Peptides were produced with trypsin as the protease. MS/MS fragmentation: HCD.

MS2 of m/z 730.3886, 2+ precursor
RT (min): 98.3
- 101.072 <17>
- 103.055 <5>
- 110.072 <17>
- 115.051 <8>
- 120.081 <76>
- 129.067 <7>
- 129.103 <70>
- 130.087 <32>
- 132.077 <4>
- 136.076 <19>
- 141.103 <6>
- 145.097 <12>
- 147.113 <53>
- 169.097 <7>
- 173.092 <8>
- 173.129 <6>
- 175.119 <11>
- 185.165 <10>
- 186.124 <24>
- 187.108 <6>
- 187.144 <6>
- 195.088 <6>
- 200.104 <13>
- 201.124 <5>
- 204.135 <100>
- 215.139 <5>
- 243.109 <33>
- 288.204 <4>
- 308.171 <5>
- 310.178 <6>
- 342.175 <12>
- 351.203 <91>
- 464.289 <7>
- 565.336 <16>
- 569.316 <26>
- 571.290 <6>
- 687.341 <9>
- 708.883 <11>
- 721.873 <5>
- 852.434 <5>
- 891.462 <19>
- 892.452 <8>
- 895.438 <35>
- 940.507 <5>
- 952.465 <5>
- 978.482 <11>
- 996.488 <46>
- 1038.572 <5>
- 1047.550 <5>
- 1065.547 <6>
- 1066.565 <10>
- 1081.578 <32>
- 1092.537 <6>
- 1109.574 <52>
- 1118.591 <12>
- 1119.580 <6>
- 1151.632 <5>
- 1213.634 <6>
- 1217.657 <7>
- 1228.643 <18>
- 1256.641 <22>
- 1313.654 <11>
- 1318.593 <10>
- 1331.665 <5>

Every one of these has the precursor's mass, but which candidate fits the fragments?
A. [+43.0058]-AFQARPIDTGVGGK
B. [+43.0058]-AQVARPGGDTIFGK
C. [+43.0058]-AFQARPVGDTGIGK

Which one? B, [+43.0058]-AQVARPGGDTIFGK. Totals of matched b and y ions: 5 for A, 18 for B and 5 for C.

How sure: almost certain
Peak assignments: 204.135 (y(2)), 351.203 (y(3)), 120.081 (imm(F)), 129.103 (y(1)-H2O), 147.113 (y(1)), 1109.574 (b(11)), 996.488 (b(10)), 895.438 (b(9)), 243.109 (b(2)), 130.087 (y(1)-NH3), 1081.578 (a(11)), 569.316 (b(5)), 186.124 (y(2)-H2O), 1256.641 (b(12)), 891.462 (y(9)), 1228.643 (a(12)), 101.072 (imm(Q)), 565.336 (y(5)), 342.175 (b(3)), 1118.591 (y(11)), 978.482 (b(10)-H2O), 1313.654 (b(13)), 115.051 (b(1)), 464.289 (y(4)), 1217.657 (y(12)), 187.108 (y(2)-NH3), 187.144 (internal-TI-CO), 1092.537 (b(11)-NH3), 215.139 (internal-TI), 721.873 (parent-NH3(2+)), 1047.550 (y(10))